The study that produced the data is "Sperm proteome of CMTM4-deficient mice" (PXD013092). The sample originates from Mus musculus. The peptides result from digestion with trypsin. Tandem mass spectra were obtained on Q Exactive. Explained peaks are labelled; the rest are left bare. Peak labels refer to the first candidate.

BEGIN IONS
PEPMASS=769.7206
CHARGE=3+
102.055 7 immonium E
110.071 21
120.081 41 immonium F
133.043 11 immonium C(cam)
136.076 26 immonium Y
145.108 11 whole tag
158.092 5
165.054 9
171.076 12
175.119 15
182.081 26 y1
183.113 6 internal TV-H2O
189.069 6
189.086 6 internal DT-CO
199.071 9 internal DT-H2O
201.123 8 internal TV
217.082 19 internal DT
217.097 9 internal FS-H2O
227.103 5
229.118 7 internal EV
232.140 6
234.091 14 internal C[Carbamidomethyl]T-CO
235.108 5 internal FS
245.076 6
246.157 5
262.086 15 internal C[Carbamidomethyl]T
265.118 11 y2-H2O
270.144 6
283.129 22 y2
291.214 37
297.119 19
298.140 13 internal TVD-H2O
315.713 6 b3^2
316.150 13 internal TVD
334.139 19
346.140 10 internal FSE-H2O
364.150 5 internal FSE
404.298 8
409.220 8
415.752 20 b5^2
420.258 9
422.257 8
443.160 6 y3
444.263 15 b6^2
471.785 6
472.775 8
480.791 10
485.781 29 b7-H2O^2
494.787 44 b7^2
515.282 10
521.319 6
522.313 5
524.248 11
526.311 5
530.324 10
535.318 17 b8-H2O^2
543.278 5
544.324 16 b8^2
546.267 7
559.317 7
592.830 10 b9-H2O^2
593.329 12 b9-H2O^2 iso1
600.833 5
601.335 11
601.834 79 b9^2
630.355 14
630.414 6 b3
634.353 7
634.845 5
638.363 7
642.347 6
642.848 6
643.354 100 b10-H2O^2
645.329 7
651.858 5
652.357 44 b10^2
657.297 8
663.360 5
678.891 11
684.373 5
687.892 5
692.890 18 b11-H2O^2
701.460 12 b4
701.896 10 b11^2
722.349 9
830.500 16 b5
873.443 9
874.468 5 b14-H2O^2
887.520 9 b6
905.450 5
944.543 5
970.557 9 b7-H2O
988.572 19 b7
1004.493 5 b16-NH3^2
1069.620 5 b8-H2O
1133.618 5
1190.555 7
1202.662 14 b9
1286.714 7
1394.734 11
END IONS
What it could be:
1. [iTRAQ4plex]-K[iTRAQ4plex]VNAEGTVDTVFSEVC[Carbamidomethyl]TY (high, 99%)
Error: +2.4 ppm
Explained intensity: 64%
Cleavages seen: 12 of 17
Taxon: Mus musculus
Measured neutral mass: 2306.140 Da
Peptide ends: one end was not made by the enzyme